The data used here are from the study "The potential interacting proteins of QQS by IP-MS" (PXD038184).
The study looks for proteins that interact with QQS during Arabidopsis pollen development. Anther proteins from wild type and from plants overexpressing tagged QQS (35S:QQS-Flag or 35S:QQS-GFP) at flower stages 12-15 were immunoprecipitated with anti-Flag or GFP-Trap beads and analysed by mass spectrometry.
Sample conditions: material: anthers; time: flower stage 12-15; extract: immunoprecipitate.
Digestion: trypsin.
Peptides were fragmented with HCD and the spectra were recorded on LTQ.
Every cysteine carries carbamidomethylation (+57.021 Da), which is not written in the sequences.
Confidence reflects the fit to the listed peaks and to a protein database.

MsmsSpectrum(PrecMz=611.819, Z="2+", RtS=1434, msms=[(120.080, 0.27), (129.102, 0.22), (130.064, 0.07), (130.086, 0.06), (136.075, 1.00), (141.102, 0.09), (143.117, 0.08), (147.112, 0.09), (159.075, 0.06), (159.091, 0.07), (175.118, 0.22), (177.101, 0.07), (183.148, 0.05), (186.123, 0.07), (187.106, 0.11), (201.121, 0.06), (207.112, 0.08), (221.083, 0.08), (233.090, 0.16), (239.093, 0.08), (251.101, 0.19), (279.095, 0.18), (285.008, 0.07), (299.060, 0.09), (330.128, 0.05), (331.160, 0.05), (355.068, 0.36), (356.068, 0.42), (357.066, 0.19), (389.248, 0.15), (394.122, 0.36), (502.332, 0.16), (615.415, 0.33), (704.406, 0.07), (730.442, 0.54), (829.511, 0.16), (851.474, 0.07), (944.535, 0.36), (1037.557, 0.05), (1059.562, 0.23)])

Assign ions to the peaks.
136.075 = Y immonium, 175.118 = y(1), 251.101 = a(2), 279.095 = b(2), 330.128 = DDV internal, 389.248 = y(3), 394.122 = b(3), 502.332 = y(4), 615.415 = y(5), 730.442 = y(6), 829.511 = y(7), 944.535 = y(8), 1059.562 = y(9)

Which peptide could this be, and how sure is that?
YDDVDLITIR
Match confidence: 99%